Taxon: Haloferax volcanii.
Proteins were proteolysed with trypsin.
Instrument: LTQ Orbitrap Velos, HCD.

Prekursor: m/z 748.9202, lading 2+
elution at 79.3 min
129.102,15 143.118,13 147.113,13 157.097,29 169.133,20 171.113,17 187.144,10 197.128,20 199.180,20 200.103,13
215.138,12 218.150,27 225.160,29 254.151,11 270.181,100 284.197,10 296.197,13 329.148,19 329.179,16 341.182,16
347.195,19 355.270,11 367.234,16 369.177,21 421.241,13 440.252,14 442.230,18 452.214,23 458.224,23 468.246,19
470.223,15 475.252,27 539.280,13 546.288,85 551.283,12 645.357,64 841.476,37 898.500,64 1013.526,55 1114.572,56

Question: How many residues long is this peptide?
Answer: The peptide is 15 residues long.

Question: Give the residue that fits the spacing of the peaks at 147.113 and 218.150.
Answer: A difference of 71.037 is observed; it matches alanine (A), residue mass 71.037.

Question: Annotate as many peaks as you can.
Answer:
mz,ion
147.11,y1
218.15,y2
347.20,y3
475.25,y4
546.29,y5
645.36,y6
841.48,y8
421.24,y8++
898.50,y9
1013.53,y10
1114.57,y11
157.10,b2
270.18,b3
329.18,y3-H2O
458.22,y4-NH3
129.10,a2
143.12,int(GL-CO)
169.13,int(PV-CO)
171.11,int(GL)
187.14,int(LT-CO)
197.13,int(PV)
200.10,int(AQ)
215.14,int(LT)
254.15,int(GPV)
284.20,int(GLL)
296.20,int(PVV)
329.15,int(AQE)
367.23,int(PVVA)
369.18,int(N(+0.98)GPV)

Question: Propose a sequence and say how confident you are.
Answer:
1. VGLLTN(+0.98)GPVVAQEAK - 99%

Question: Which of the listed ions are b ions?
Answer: b2 and b3.